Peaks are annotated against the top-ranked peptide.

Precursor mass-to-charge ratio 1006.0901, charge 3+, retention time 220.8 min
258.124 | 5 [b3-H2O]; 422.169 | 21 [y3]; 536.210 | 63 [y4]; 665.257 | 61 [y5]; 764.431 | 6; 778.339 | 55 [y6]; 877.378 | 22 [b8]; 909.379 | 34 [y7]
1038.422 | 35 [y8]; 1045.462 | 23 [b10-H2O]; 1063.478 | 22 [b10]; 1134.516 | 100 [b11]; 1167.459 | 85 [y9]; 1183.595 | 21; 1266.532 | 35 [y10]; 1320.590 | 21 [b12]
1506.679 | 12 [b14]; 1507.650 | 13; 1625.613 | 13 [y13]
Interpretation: FAGETHAYSVAWADDEVEEMLENC[Carbamidomethyl]DK
Conf.: 0.99
Mods: carbamidomethylation on C24; Theoretical neutral mass: 3015.2539 Da; Error: -1.8 ppm; Share of listed intensity explained: 94%; Backbone bonds with an ion: 14 of 25; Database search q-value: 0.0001; Species: Pseudomonas putida; Precursor neutral mass: 3015.248 Da; Stretches of unproven order: F1-Y8, S9-V10, D15-E16, C24-K26

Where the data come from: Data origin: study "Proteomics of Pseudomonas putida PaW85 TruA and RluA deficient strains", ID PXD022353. Sample species: Pseudomonas putida KT2440. Experimental condition: strain: PaW85 (KT2440 isogenic); material: whole cells; genotype: truA deletion; medium: M9 glucose + casamino acids; time: mid-log phase. Peptides were generated by digestion with trypsin. The instrument in this experiment was LTQ Orbitrap XL.